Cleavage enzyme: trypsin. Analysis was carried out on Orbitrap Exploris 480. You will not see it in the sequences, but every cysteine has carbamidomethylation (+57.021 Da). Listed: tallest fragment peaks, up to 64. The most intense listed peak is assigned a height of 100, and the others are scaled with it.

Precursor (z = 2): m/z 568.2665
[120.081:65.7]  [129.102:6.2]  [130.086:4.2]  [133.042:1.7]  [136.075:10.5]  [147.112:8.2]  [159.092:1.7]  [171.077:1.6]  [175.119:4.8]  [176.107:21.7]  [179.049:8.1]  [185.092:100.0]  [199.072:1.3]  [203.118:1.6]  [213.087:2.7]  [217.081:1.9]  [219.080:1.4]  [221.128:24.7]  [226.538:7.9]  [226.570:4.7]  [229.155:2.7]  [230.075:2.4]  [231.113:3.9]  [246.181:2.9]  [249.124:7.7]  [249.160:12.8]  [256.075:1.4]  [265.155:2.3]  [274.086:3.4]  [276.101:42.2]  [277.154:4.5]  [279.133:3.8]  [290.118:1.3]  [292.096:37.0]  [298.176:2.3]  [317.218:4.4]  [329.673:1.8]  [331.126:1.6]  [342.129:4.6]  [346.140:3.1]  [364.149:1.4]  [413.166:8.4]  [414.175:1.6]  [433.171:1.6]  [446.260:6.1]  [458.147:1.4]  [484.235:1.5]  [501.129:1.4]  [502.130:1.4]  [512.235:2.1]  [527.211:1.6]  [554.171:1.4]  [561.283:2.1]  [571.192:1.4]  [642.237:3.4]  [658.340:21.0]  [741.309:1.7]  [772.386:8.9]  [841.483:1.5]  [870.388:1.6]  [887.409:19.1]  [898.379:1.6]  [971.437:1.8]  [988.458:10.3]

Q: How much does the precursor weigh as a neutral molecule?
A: 1134.518 Da [(m/z − 1.00728) × 2].

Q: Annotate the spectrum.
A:
147.112: y1 +K
246.181: y2 +V
317.218: y3 +A
446.260: y4 +E
561.283: y5 +D
658.340: y6 +P
329.673: y6^2
772.386: y7 +N
887.409: y8 +D
988.458: y9 +T
249.124: b2 +FT
364.149: b3 +D
129.102: y1-H2O
130.086: y1-NH3
229.155: y2-NH3
870.388: y8-NH3
971.437: y9-NH3
231.113: b2-H2O
346.140: b3-H2O
221.128: a2
331.126: int TDN
342.129: int PDE
413.166: int PDEA
512.235: int PDEAV
120.081: F immonium

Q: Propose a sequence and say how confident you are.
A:
1. FTDNPDEAVK: 99%

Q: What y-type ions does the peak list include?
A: y1, y2, y3, y4, y5, y6, y7, y8 and y9.

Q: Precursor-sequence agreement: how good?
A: The deviation from the calculated m/z of 568.2669 is -0.8 ppm.